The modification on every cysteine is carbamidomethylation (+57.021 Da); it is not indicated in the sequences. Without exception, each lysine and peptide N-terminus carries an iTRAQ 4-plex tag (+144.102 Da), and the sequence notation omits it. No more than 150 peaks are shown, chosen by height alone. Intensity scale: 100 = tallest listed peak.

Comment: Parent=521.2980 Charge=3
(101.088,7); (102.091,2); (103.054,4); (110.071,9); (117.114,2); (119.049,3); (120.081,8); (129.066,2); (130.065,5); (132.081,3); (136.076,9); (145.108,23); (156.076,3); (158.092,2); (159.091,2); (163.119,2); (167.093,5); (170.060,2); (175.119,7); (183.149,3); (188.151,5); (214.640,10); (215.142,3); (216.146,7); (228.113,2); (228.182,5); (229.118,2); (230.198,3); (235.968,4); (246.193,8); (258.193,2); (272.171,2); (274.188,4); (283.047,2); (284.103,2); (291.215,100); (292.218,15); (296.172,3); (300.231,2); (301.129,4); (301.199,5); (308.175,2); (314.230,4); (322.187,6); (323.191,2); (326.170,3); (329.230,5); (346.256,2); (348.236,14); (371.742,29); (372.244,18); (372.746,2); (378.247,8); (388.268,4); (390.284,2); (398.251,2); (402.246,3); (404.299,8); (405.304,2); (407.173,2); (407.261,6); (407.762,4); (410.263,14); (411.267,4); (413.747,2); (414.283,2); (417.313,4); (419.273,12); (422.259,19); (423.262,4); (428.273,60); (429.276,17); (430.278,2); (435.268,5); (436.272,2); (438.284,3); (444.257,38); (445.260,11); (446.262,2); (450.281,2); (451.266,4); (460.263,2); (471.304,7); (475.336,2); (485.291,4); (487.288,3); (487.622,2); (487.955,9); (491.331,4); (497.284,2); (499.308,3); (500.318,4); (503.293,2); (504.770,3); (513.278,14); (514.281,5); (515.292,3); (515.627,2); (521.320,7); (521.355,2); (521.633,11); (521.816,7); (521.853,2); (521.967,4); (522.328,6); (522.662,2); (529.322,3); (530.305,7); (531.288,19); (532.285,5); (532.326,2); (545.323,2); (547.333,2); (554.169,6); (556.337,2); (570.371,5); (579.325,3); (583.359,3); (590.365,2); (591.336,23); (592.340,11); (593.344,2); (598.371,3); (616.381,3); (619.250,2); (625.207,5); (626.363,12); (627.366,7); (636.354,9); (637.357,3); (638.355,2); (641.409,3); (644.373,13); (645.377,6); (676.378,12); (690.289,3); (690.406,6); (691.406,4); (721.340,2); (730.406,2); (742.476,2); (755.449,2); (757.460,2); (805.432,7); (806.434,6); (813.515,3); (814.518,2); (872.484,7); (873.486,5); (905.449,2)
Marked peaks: y1 +K (291.22), y2 +H (428.27), y2++ (214.64), y3 +Y (591.34), y3++ (296.17), y4 +V (690.41), y5 +D (805.43), b1 +A (216.15), b2 +L (329.23), b3 +N(+0.98) (444.26), b4 +S (531.29), b5 +I (644.37), b6 +I (757.46), b7 +D (872.48), y1-NH3 (274.19), y2-H2O (410.26), b4-H2O (513.28), b5-H2O (626.36), a1 (188.15), a4 (503.29), a5 (616.38), prec-H2O+++ (515.29), LN(+0.98) internal (229.12), YH internal (301.13), imm H (110.07), imm Y (136.08), cleaved tag (145.11), tag reporter (117.11), y2++ isotope (215.14), y1 isotope (292.22), y2-H2O isotope (411.27), y2 isotope (429.28), y2 2nd isotope (430.28), b3 isotope (445.26), b3 2nd isotope (446.26), b4-H2O isotope (514.28), prec-H2O+++ isotope (515.63), y3 isotope (592.34), y3 2nd isotope (593.34), b5-H2O isotope (627.37), b5 isotope (645.38), y4 isotope (691.41), y5 isotope (806.43), b7 isotope (873.49)
Peptide call: ALN(+0.98)SIIDVYHK
Est. probability: 99%
Elemental formula: C66[13C]6H116N16[15N]2O20
Theoretical neutral mass: 1560.8755 Da
Mass error: -2.1 ppm
Share of listed intensity explained: 52%
Bonds covered: 10 of 10
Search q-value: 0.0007
Protein: Protein S100-A8 (S100A8, P05109)
Location: 8-18
Measured neutral mass: 1560.872 Da
Order not shown by the fragments: none

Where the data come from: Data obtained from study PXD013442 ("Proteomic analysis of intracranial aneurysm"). In terms of species, the sample is from Homo sapiens. Conditions of this sample: material: brain vessel tissue; groups in itraq mix: control and three intracranial aneurysm subgroups (pooled). Protease for the digest: trypsin. Instrument used: LTQ Orbitrap. Fragmentation used: HCD.